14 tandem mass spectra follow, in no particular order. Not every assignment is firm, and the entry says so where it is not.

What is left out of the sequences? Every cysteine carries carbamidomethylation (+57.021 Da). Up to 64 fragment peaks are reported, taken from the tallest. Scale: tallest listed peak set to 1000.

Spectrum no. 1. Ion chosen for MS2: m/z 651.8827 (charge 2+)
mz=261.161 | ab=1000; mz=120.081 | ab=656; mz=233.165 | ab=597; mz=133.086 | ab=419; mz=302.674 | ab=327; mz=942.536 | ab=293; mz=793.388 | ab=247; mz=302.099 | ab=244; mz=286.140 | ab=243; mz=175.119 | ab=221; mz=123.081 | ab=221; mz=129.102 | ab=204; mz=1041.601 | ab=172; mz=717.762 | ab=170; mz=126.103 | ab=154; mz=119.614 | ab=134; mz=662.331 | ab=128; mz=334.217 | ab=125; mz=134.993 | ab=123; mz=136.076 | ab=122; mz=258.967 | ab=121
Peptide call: none found
Precursor neutral mass: 1301.751 Da

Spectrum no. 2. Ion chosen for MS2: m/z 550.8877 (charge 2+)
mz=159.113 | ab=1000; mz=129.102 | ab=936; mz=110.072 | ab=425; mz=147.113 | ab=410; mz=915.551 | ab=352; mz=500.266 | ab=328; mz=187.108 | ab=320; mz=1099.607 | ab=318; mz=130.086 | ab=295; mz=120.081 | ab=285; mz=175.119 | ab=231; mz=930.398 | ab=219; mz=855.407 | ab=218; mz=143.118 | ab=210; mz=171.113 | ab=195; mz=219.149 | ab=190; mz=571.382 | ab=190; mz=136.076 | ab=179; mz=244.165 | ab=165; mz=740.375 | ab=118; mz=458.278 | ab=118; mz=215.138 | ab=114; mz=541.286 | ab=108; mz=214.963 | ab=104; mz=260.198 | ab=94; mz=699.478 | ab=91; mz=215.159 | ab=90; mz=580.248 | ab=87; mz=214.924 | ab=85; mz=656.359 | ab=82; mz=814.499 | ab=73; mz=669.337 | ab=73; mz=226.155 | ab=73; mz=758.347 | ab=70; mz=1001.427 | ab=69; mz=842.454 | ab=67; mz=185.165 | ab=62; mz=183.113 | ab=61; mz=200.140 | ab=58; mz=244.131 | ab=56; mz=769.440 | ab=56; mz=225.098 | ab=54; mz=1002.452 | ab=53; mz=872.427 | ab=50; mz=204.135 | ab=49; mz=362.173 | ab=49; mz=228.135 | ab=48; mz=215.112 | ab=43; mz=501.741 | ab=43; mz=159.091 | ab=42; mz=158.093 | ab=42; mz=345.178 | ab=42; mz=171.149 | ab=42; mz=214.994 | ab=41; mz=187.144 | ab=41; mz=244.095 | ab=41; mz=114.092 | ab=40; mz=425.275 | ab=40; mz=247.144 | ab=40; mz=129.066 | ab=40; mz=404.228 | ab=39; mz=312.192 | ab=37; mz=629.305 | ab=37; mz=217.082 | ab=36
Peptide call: not identified
Precursor neutral mass: 1099.761 Da

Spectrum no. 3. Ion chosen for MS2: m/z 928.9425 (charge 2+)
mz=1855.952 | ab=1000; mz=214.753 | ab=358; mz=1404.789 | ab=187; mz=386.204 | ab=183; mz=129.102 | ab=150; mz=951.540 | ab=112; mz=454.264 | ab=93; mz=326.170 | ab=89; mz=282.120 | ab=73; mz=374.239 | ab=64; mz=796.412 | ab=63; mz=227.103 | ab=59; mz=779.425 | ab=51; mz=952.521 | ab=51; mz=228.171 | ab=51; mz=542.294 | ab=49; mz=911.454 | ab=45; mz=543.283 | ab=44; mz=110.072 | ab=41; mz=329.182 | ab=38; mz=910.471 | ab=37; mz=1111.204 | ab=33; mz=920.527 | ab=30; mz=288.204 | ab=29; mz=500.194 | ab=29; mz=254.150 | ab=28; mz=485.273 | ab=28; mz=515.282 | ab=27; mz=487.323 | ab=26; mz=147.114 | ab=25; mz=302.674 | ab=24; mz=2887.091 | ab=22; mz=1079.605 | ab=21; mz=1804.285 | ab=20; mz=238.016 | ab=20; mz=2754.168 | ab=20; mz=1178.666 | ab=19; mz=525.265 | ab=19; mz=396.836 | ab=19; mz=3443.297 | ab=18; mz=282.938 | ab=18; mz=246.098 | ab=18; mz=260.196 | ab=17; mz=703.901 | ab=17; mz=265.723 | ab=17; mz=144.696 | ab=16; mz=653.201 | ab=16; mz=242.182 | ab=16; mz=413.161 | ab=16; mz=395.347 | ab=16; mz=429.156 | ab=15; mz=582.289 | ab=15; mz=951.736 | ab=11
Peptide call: no reliable match
Precursor neutral mass: 1855.870 Da

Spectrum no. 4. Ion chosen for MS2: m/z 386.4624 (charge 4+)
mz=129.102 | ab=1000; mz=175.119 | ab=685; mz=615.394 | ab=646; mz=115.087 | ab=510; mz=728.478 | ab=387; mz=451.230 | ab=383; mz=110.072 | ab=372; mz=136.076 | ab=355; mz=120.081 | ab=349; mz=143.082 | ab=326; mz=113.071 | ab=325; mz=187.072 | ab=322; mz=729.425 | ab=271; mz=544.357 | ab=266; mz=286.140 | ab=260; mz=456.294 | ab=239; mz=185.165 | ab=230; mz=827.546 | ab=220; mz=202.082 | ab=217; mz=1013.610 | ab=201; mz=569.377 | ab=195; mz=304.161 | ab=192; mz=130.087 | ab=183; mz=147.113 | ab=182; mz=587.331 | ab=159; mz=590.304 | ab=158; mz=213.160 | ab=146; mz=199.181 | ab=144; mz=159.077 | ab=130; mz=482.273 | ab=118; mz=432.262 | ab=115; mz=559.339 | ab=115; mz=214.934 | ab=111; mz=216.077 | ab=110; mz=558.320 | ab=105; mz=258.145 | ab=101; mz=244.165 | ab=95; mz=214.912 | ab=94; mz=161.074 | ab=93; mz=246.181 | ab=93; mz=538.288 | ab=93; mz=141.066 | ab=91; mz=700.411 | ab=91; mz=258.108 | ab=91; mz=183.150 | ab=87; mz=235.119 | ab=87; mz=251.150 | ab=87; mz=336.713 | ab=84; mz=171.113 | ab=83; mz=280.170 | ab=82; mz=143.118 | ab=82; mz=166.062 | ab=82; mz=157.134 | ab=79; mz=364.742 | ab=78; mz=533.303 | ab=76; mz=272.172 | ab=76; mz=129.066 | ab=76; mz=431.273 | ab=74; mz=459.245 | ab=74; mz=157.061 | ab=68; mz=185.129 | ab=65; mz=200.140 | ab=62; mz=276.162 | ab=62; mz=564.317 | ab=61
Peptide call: KHEEDKVIIFER
Confidence in the match: leaning
Precursor neutral mass: 1541.820 Da
Labelled peaks: 175.119 = y1, 304.161 = y2, 451.230 = y3, 564.317 = y4, 538.288 = b9-NH3++, 110.072 = imm. H, 120.081 = imm. F

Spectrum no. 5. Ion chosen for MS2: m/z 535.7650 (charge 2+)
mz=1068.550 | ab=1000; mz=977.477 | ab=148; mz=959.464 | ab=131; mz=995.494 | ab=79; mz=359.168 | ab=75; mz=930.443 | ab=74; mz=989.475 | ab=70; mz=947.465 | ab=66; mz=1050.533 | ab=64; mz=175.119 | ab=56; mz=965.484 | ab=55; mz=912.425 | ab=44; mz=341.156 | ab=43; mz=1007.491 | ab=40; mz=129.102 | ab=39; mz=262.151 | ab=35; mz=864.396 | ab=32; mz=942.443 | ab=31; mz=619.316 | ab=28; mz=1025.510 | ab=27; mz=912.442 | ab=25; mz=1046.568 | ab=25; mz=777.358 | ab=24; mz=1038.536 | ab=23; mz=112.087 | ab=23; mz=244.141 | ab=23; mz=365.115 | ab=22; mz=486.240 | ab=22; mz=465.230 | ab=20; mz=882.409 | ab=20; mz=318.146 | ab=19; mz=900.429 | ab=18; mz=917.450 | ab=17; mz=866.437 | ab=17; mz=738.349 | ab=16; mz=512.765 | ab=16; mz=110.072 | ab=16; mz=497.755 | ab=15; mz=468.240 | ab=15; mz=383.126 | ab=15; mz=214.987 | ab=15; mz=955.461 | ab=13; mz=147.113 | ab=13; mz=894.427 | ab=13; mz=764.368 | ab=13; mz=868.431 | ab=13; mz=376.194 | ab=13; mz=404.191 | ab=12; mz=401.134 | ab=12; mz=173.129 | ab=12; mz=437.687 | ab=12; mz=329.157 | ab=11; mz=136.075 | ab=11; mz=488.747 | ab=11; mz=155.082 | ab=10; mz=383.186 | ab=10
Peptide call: not identified
Precursor neutral mass: 1069.515 Da

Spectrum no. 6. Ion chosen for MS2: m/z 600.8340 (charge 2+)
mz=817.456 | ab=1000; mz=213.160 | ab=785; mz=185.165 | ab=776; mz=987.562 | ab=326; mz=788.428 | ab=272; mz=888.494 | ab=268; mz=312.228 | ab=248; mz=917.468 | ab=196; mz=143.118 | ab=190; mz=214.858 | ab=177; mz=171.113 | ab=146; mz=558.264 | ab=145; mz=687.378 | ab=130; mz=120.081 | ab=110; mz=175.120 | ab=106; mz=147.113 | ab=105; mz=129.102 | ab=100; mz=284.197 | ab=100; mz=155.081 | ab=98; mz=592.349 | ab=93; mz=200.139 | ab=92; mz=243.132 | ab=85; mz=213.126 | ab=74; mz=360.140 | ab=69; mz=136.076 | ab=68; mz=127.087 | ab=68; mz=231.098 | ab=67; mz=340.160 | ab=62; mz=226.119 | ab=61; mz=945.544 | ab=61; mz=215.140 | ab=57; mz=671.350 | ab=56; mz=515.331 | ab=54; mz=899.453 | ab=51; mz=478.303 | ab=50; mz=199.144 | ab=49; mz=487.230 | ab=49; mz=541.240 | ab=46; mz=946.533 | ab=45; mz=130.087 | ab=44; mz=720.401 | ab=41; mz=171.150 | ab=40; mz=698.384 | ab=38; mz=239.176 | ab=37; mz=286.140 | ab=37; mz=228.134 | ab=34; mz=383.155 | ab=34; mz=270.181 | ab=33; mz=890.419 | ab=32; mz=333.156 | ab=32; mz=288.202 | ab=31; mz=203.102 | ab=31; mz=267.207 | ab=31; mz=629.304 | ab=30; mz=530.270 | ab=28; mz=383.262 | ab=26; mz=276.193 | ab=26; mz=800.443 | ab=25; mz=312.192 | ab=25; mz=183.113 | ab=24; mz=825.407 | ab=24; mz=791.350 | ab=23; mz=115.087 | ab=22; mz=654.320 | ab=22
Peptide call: GLLETGDNILR
Confidence in the match: fairly confident
Elemental formula: C51H89N15O18
Share of listed intensity explained: 17%
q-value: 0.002
Precursor neutral mass: 1199.653 Da
Stretches of unproven order: G1-L2, G6-D7, N8-I9
Labelled peaks: 175.120 = y1, 288.202 = y2, 515.331 = y4, 687.378 = y6, 788.428 = y7, 917.468 = y8, 171.113 = b2, 284.197 = b3, 899.453 = y8-H2O, 143.118 = a2

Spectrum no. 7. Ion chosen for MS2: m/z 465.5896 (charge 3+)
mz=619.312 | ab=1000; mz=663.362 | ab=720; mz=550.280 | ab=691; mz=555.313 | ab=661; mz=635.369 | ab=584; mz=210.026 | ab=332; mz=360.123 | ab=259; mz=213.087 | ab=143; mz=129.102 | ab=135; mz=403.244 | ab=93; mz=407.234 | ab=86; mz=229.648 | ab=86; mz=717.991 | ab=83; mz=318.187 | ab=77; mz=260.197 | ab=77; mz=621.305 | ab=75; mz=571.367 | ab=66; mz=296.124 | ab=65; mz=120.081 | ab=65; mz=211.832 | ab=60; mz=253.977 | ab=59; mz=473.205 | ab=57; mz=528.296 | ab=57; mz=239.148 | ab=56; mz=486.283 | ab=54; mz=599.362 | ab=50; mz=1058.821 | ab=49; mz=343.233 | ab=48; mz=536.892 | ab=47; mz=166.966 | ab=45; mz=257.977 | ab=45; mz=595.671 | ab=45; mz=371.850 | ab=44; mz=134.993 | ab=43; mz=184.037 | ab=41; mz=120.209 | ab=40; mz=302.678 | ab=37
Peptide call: VRFM[Oxidation]IIPDM[Oxidation]LK
Confidence in the match: confident
Elemental formula: C63H107N15O16S2
Share of listed intensity explained: 77%
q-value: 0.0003
Precursor neutral mass: 1393.747 Da
Stretches of unproven order: V1-F3, P7-D8, L10-K11
Labelled peaks: 260.197 = y2, 407.234 = y3, 619.312 = y5, 403.244 = b3, 550.280 = b4, 663.362 = b5, 129.102 = y1-H2O, 343.233 = y3-CH4SO, 555.313 = y5-CH4SO, 239.148 = b2-NH3, 120.081 = b2-NH3++, 486.283 = b4-CH4SO, 599.362 = b5-CH4SO, 635.369 = a5, 213.087 = internal PD, 360.123 = internal PDM[Oxidation], 473.205 = internal IPDM[Oxidation]

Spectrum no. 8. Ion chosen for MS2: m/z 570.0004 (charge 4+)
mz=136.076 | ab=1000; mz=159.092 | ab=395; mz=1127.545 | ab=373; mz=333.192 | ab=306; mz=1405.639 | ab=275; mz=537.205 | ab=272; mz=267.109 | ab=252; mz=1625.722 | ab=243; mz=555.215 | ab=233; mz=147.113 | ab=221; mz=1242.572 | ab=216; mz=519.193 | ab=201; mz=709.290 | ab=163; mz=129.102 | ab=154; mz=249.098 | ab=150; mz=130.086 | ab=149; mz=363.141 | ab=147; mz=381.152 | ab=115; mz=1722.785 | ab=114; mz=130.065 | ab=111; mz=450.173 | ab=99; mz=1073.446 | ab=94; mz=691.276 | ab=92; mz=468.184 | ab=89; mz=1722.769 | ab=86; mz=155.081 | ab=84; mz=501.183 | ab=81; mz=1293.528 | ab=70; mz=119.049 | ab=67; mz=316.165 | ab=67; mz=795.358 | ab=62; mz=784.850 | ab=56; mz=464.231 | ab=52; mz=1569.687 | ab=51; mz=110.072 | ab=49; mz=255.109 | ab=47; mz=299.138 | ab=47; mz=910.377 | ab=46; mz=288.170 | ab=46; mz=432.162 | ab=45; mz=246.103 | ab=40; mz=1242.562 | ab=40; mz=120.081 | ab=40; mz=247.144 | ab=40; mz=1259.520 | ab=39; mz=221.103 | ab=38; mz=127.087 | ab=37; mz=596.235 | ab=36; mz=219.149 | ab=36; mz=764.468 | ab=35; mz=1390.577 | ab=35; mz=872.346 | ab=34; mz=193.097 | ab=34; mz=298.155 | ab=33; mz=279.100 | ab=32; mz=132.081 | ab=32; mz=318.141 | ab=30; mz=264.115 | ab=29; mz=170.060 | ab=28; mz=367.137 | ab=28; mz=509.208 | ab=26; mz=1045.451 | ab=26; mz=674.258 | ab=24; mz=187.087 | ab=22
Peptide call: EHNSSPGYYDGRYWTMWK
Confidence in the match: confident
Elemental formula: C104H137N27O30S
Share of listed intensity explained: 76%
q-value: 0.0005
Precursor neutral mass: 2275.972 Da
Stretches of unproven order: E1-H2, G11-T15
Labelled peaks: 147.113 = y1, 333.192 = y2, 464.231 = y3, 1127.545 = y8, 1242.572 = y9, 1405.639 = y10, 784.850 = y11++, 1625.722 = y12, 1722.769 = y13, 267.109 = b2, 381.152 = b3, 468.184 = b4, 555.215 = b5, 709.290 = b7, 872.346 = b8, 129.102 = y1-H2O, 130.086 = y1-NH3, 316.165 = y2-NH3, 249.098 = b2-H2O, 363.141 = b3-H2O, 450.173 = b4-H2O, 537.205 = b5-H2O, 691.276 = b7-H2O, 509.208 = b9-H2O++, 127.087 = internal PG-CO, 155.081 = internal PG, 279.100 = internal YD, 596.235 = internal PGYYD, 110.072 = imm. H, 136.076 = imm. Y, 159.092 = imm. W

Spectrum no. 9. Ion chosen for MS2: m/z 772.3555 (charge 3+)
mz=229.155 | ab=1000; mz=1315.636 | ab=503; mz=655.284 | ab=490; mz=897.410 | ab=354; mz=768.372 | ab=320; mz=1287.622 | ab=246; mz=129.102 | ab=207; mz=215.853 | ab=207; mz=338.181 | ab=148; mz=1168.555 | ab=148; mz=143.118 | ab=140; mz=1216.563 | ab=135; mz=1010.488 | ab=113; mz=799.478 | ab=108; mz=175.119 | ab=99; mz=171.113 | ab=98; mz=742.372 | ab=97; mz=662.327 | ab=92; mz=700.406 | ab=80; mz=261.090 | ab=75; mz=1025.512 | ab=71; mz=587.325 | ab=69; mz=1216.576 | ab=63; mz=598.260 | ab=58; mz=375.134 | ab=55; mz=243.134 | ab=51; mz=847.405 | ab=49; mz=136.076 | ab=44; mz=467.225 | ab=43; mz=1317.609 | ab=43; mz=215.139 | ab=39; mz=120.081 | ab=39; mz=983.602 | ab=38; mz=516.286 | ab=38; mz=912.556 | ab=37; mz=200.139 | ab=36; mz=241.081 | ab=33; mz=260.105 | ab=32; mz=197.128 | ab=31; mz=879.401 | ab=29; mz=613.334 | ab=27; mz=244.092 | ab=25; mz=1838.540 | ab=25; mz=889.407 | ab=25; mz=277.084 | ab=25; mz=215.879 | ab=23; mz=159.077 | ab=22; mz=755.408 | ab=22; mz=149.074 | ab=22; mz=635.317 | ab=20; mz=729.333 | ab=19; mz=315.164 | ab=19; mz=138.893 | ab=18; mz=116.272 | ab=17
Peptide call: GLAKDGAEM[Oxidation]EEGTLEIGMEYR
Confidence in the match: confident
Elemental formula: C96H155N25O37S2
Share of listed intensity explained: 39%
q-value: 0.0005
Precursor neutral mass: 2314.045 Da
Stretches of unproven order: G1-L2, A3-A7, G12-T13
Labelled peaks: 175.119 = y1, 338.181 = y2, 467.225 = y3, 598.260 = y4, 655.284 = y5, 768.372 = y6, 897.410 = y7, 1010.488 = y8, 1168.555 = y10, 171.113 = b2, 613.334 = b7, 742.372 = b8, 889.407 = b9, 879.401 = y7-H2O, 143.118 = a2, 244.092 = internal DGA, 315.164 = internal AKD, 136.076 = imm. Y

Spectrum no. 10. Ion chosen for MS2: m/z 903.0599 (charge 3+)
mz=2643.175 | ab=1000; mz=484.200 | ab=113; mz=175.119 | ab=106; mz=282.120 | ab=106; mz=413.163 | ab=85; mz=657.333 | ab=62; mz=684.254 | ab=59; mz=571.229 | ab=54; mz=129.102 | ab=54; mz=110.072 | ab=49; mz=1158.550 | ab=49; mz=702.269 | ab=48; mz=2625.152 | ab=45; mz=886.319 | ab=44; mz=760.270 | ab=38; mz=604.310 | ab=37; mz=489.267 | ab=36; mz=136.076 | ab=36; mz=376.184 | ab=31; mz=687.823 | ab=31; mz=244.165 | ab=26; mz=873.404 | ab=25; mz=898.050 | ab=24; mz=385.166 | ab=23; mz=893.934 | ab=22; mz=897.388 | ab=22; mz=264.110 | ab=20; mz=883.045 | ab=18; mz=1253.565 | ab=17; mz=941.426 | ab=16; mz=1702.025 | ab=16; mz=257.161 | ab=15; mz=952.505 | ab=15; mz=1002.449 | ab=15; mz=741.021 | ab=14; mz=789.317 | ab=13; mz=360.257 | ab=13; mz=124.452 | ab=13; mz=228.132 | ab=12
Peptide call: [Acetyl]-AHGDRM[Oxidation]TTFEESERESEYGYVR
Confidence in the match: fairly confident
Elemental formula: C113H167N33O43S
Share of listed intensity explained: 17%
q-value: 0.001
Precursor neutral mass: 2706.158 Da
Stretches of unproven order: A1-E11, S12-E13, S16-E17, Y18-V21
Labelled peaks: 175.119 = y1, 657.333 = y5, 873.404 = y7, 1002.449 = y8, 1158.550 = y9, 687.823 = y11++, 257.161 = y2-NH3, 897.388 = p-NH3+++, 110.072 = imm. H, 136.076 = imm. Y

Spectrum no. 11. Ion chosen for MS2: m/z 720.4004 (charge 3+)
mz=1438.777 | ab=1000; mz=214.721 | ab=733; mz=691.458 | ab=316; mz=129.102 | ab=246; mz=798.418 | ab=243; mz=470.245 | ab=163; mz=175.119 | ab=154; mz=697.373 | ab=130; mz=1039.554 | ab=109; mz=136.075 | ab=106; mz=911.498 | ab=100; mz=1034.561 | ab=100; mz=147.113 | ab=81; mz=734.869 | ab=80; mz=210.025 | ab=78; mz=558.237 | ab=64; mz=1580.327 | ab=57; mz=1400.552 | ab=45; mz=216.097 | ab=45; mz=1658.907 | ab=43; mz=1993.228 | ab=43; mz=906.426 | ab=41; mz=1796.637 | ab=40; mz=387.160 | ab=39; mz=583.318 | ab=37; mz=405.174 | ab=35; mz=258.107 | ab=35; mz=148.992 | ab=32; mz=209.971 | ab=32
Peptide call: KRPVPIPGSGMQLTNISHAR
Confidence in the match: fairly confident
Elemental formula: C93H159N31O26S
Share of listed intensity explained: 31%
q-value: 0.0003
Precursor neutral mass: 2158.179 Da
Stretches of unproven order: K1-I6, P7-M11, N15-I16, S17-A19
Labelled peaks: 175.119 = y1, 470.245 = y4, 697.373 = y6, 798.418 = y7, 911.498 = y8, 1039.554 = y9, 734.869 = y14++, 691.458 = b6

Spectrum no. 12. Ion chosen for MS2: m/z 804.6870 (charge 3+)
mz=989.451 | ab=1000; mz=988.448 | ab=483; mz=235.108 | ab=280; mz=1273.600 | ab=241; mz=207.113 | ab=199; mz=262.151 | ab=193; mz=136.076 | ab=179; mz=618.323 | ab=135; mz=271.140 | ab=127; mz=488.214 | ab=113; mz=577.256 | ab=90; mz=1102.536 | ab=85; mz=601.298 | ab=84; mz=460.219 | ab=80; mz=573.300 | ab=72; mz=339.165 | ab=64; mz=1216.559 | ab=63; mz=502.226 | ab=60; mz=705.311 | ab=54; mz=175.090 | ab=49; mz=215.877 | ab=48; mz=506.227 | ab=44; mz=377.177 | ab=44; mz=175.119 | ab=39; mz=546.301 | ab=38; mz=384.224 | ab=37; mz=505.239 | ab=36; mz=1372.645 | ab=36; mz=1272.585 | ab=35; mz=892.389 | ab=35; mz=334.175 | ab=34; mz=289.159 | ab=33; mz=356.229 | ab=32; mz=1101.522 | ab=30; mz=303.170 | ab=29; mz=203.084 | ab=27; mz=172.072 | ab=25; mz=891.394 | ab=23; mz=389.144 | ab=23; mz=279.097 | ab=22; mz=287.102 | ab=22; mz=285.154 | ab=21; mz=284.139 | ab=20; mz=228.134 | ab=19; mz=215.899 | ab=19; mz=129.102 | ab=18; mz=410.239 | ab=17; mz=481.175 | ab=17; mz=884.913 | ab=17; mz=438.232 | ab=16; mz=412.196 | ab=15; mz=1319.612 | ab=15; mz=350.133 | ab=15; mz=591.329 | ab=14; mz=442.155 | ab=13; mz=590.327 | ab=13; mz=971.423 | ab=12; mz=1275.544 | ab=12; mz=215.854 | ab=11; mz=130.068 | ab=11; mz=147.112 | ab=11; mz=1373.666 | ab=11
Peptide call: MAYDYYASGAEDEWTLKENR
Confidence in the match: fairly confident
Elemental formula: C106H150N26O37S
Share of listed intensity explained: 10%
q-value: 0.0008
Precursor neutral mass: 2411.039 Da
Stretches of unproven order: M1-A2, Y3-D4, Y6-A10, E11-L16, K17-E18
Labelled peaks: 175.119 = y1, 289.159 = y2, 546.301 = y4, 1319.612 = y10, 884.913 = y15++, 203.084 = b2, 481.175 = b4, 1372.645 = y11-H2O, 175.090 = a2, 136.076 = imm. Y

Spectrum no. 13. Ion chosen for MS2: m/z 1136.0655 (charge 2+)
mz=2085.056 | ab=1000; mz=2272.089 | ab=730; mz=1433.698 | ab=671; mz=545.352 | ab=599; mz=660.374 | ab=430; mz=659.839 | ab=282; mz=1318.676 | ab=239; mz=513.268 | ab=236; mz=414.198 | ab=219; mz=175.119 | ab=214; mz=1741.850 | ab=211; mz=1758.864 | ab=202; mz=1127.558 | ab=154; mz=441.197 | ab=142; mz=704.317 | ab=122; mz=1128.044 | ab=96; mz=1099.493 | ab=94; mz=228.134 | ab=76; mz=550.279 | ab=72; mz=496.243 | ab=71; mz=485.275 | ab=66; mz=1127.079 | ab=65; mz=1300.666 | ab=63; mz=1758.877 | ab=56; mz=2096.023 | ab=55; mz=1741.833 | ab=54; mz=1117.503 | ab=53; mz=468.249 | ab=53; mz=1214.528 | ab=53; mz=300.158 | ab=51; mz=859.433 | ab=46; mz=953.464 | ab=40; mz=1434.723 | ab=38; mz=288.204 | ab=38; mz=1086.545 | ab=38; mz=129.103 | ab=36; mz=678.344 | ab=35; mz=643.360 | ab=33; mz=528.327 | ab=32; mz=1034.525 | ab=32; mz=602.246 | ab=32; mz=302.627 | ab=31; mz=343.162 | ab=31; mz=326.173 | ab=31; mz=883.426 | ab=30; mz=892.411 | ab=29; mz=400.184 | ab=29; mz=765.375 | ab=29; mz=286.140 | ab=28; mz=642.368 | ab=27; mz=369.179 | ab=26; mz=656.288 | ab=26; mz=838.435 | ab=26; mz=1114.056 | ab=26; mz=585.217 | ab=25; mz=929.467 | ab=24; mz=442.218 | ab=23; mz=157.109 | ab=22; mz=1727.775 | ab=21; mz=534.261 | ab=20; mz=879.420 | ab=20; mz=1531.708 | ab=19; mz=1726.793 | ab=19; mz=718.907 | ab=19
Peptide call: ADLNVPLDDSQNITDDTRIR
Confidence in the match: confident
Elemental formula: C93H155N29O37
Share of listed intensity explained: 71%
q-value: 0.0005
Precursor neutral mass: 2270.116 Da
Stretches of unproven order: A1-D2, P6-D8, S10-D15, T17-R18
Labelled peaks: 175.119 = y1, 288.204 = y2, 545.352 = y4, 660.374 = y5, 1318.676 = y11, 659.839 = y11++, 1433.698 = y12, 1758.864 = y15, 929.467 = y16++, 2085.056 = y18, 300.158 = b3, 414.198 = b4, 513.268 = b5, 838.435 = b8, 953.464 = b9, 1726.793 = b16, 157.109 = y1-H2O, 528.327 = y4-NH3, 642.368 = y5-H2O, 643.360 = y5-NH3, 859.433 = y7-NH3, 1086.545 = y9-NH3, 1300.666 = y11-H2O, 1531.708 = y13-NH3, 1741.833 = y15-NH3, 1034.525 = y18-NH3++, 496.243 = b5-NH3, 485.275 = a5, 1127.558 = p-NH3++, 228.134 = internal LN, 326.173 = internal PLD, 343.162 = internal DLN, 441.197 = internal PLDD, 656.288 = internal PLDDSQ

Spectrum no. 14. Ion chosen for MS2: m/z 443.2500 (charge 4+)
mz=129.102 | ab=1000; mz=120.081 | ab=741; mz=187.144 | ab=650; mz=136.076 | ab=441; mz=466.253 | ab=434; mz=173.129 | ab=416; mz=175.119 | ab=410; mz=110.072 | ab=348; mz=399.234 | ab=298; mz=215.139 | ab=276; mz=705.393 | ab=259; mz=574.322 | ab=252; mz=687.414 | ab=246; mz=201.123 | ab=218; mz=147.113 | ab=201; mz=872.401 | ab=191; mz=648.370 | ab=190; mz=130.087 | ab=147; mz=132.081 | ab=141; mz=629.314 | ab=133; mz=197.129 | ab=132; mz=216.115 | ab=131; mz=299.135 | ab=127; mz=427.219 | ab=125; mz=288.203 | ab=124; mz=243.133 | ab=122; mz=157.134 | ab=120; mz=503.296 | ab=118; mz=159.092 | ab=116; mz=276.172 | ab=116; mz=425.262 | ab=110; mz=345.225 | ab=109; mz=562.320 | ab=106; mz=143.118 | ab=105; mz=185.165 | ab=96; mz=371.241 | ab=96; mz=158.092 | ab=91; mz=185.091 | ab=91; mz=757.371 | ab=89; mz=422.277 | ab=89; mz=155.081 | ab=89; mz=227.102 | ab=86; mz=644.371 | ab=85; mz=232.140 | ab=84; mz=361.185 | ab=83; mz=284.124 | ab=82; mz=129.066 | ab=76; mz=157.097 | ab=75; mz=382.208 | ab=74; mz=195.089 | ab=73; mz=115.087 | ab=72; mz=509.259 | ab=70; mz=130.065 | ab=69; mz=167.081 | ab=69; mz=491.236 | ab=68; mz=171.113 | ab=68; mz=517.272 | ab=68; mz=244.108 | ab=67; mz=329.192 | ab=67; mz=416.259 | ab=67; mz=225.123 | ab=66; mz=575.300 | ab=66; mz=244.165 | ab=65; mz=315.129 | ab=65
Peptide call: VKPSNPSIELGPEFKK
Confidence in the match: fairly confident
Elemental formula: C81H132N20O24
Share of listed intensity explained: 26%
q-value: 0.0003
Precursor neutral mass: 1768.971 Da
Stretches of unproven order: V1-P6, S7-L10, P12-E13, F14-K15
Labelled peaks: 147.113 = y1, 422.277 = y3, 648.370 = y5, 705.393 = y6, 574.322 = y10++, 129.102 = y1-H2O, 130.087 = y1-NH3, 120.081 = imm. F

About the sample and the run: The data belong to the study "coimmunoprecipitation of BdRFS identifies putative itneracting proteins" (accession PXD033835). Material from Brachypodium distachyon was analysed. Enzyme: trypsin. The instrument used was Q Exactive HF. These are deconvoluted peaks, so an ion of higher charge, the precursor included, can appear at its 1+ m/z.